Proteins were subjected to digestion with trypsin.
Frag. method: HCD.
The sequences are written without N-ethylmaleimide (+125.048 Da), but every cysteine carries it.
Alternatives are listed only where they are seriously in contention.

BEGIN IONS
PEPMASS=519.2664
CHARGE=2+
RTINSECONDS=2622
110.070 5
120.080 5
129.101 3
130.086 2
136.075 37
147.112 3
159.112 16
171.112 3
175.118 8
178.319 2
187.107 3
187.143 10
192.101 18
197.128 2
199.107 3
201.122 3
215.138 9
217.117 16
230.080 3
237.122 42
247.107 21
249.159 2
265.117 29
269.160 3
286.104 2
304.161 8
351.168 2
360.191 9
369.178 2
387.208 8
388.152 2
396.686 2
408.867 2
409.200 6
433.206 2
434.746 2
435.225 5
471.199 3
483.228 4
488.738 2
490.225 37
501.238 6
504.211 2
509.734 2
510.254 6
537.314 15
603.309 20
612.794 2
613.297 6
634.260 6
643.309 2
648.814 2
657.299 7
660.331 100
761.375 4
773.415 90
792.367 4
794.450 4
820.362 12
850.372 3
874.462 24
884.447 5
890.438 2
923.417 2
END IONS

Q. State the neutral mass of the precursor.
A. The expression (m/z − 1.00728) × 2 evaluates to 1036.518 Da.

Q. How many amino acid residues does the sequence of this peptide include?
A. Its length is 9 residues.

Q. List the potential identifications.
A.
1. YTIGLGQ[Deamidated]ER (0.99)

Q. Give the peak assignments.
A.
ion	m/z
imm Y	136.075
IG internal	171.112
y1	175.118
TI-CO internal	187.143
TI-H2O internal	197.128
TI internal	215.138
a2	237.122
b2-H2O	247.107
b2	265.117
y2	304.161
b3-H2O	360.191
y7 2+	387.208
y3	433.206
b4	435.225
y4	490.225
precursor-H2O 2+	510.254
y5	603.309
y6-NH3	643.309
y6	660.331
y7	773.415
y8	874.462

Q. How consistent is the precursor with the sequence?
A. The error is -0.7 ppm, given a calculated m/z of 519.2667.

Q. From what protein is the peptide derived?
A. asparagine--tRNA ligase (FGENESH: predicted gene_2.193, A0A0K3C8H1, Rhodotorula toruloides), residues 627 to 635; number of other genes with the same peptide: 2.